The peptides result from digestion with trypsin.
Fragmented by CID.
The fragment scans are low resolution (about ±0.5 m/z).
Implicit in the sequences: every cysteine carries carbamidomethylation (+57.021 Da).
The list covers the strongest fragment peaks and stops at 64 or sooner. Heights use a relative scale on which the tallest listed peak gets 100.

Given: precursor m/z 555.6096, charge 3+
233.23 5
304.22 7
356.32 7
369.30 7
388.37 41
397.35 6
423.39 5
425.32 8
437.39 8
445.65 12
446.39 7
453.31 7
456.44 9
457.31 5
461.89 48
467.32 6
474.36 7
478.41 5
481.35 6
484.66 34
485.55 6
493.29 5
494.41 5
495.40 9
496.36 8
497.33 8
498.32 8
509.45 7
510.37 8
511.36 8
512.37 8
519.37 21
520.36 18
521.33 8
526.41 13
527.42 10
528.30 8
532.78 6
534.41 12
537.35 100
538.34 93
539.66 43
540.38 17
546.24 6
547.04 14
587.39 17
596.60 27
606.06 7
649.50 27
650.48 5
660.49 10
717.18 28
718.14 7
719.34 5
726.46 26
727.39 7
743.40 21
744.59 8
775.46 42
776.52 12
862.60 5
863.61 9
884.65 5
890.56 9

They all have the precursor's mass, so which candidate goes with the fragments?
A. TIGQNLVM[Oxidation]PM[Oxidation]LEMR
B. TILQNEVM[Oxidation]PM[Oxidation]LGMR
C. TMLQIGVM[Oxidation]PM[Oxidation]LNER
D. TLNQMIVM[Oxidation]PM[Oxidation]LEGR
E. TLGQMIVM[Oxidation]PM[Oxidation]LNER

(C)

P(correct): 99%
Ions assigned: y2 (304.22), y6 (775.46), y6²⁺ (388.37), y7²⁺ (461.89), y9²⁺ (539.66), y10²⁺ (596.60), y11²⁺ (660.49), y12²⁺ (717.18), b2 (233.23), b4 (474.36), b5 (587.39), b7 (743.40), b8 (890.56), b8²⁺ (445.65), b9²⁺ (494.41), b7 13C (744.59), y6 13C (776.52)